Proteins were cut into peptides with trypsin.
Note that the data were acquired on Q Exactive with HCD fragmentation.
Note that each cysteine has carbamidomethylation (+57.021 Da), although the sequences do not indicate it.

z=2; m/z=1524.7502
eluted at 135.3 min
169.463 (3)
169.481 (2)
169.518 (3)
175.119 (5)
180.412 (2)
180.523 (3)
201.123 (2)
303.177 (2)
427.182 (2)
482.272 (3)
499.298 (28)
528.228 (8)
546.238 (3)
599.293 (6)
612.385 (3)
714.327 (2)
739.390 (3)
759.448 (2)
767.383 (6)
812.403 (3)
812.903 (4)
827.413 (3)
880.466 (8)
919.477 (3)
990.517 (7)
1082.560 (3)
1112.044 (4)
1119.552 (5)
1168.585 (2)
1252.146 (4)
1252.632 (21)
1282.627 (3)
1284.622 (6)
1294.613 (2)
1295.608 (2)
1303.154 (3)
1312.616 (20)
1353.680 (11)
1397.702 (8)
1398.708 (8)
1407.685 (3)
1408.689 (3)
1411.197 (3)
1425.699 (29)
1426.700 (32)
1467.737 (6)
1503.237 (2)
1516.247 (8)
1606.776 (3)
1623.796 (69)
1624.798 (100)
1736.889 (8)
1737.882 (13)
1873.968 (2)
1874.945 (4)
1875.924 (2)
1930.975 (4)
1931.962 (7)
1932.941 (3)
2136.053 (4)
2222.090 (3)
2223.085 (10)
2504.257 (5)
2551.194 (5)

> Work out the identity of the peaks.
y1: 175.119
y2: 303.177
y4: 499.298
y5: 612.385
y6: 759.448
y7: 919.477
y8: 990.517
y9: 1119.552
y10: 1282.627
y13: 1623.796
y13²⁺: 812.403
y14: 1736.889
y15: 1873.968
y16: 1930.975
y19: 2222.090
y22²⁺: 1252.146
b5: 546.238
b7: 714.327
b8: 827.413
b13: 1312.616
b14: 1425.699
y4-NH3: 482.272
y13-NH3: 1606.776
b4-H2O: 427.182
b5-H2O: 528.228
b13-H2O: 1294.613
b14-H2O: 1407.685
a2: 201.123
a13: 1284.622
a14: 1397.702
parent-NH3²⁺: 1516.247
y13²⁺ 13C: 812.903
b13-H2O 13C: 1295.608
a14 13C: 1398.708
b14-H2O 13C: 1408.689
b14 13C: 1426.700
y13 13C: 1624.798
y14 13C: 1737.882
y16 13C: 1931.962

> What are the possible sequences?
* DIDTTPAISGFGHLPPFYEACFIPVQR (confident)

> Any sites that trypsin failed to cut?
No site was missed.

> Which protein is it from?
Cytochrome P450 2C11 (Cyp2c11, P08683), residues 466 to 492.